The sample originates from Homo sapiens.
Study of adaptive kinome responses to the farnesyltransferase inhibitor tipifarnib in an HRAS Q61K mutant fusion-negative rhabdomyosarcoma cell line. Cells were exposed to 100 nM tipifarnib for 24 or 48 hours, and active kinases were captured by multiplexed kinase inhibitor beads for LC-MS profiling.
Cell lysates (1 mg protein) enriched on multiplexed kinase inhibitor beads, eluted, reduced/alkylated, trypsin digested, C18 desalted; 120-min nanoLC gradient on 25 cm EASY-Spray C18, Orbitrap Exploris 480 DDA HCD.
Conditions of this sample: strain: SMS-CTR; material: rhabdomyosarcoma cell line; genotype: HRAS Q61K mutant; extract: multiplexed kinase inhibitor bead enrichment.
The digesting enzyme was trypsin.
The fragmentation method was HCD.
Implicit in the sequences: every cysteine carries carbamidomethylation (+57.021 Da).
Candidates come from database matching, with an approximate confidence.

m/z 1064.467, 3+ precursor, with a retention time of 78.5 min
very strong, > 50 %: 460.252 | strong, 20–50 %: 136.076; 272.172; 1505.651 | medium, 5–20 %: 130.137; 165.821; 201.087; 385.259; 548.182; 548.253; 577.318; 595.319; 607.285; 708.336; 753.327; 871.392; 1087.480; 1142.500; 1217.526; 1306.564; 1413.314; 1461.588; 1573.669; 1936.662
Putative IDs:
  THAVSVSETDDYAEIIDEEDTYTM(+15.99)PSTR, probable
Mods: oxidation on M24; Intensity explained: 67%; Bonds covered: 9 of 27; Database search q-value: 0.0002
Peak labels: Y immonium at 136.08, int. AE at 201.09, y4 at 460.25, b6-H2O at 577.32, b6 at 595.32, y5 at 607.29, y6 at 708.34, b14^2+ at 753.33, y7 at 871.39, y9 at 1087.48, b11 at 1142.50, b14 at 1505.65, y13 at 1573.67